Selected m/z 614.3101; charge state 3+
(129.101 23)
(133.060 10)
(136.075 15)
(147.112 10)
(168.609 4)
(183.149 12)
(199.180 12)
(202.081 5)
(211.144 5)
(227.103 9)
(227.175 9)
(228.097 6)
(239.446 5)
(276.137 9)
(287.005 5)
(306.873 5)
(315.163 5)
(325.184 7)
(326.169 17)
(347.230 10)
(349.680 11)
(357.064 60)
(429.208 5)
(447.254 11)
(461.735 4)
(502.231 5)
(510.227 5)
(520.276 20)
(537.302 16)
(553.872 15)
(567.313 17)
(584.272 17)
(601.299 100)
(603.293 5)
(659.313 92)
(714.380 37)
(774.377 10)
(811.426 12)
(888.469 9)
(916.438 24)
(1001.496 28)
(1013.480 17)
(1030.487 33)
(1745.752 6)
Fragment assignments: y(1) +K 147.112, y(3) +SI 347.230, y(5) +GY 567.313, y(6) +F 714.380, y(8) +SD 916.438, y(9) +N 1030.487, b(2) +KM[Oxidation] 276.137, b(4) +PE 502.231, b(5) +V 601.299, b(6)^2 +P 349.680, b(7) +L 811.426, y(1)-H2O 129.101, b(5)-CH4SO 537.302, b(5)-NH3 584.272, internal-PL-CO 183.149, internal-NS 202.081, internal-PL 211.144, internal-PE 227.103, internal-LNS 315.163, internal-PLN 325.184, internal-PEV 326.169, immonium Y 136.075
Peptide: KM[Oxidation]PEVPLNSDFGYSIK (prob. 99%)
Theoretical neutral mass: 1839.9077 Da
Bonds covered: 10 of 15
Protein match: Carboxypeptidase regulatory-like domain-containing protein (SAMN05444388_104406, A0A1M5N398)
Residues: 339-354
Species: Flavobacterium johnsoniae
Measured neutral mass: 1839.908 Da

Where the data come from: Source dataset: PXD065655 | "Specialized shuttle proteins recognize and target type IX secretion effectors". The sample was sourced from Flavobacterium johnsoniae. Conditions of this sample: strain: CJ1827 (streptomycin-resistant derivative of ATCC 17061); material: cell lysate; medium: Casitone Yeast Extract (CYE); extract: anti-GFP co-immunoprecipitation after DSSO cross-linking. The protease used was trypsin. Measured on Q Exactive Plus. The software merged each recognised isotope cluster into one peak at charge 1.